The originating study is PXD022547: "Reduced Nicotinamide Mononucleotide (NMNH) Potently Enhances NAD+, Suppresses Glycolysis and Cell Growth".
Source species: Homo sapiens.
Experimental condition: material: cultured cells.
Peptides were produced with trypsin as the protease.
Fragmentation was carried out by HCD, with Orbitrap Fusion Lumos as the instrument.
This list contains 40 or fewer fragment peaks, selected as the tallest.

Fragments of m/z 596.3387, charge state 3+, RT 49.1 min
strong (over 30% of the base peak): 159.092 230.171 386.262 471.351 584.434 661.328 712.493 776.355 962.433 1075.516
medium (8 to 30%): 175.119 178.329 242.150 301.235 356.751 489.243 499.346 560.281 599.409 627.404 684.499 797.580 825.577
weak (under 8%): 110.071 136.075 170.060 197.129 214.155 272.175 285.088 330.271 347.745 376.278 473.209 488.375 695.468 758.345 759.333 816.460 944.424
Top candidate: IK(+229.16)LQIWDTAGQER [90%]
PTMs: a TMT 6/10/11-plex tag on K2; Elemental formula: C77[13C]4H132N21[15N]O23; Calculated mass: 1785.9940 Da; Cleavages seen: 9 of 12; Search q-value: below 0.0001; Precursor neutral mass: 1785.994 Da
Fragment annotation: 175.119 is y1, 489.243 is y4, 560.281 is y5, 661.328 is y6, 776.355 is y7, 962.433 is y8, 1075.516 is y9, 471.351 is b2, 584.434 is b3, 712.493 is b4, 356.751 is b4(2+), 825.577 is b5, 758.345 is y7-18, 759.333 is y7-17, 944.424 is y8-18, 473.209 is y8-17(2+), 695.468 is b4-17, 347.745 is b4-18(2+), 684.499 is a4, 797.580 is a5, 214.155 is LQ-28 internal, 242.150 is LQ internal, 599.409 is K(+229.16)LQ internal, 159.092 is imm. W, 230.171 is intact tag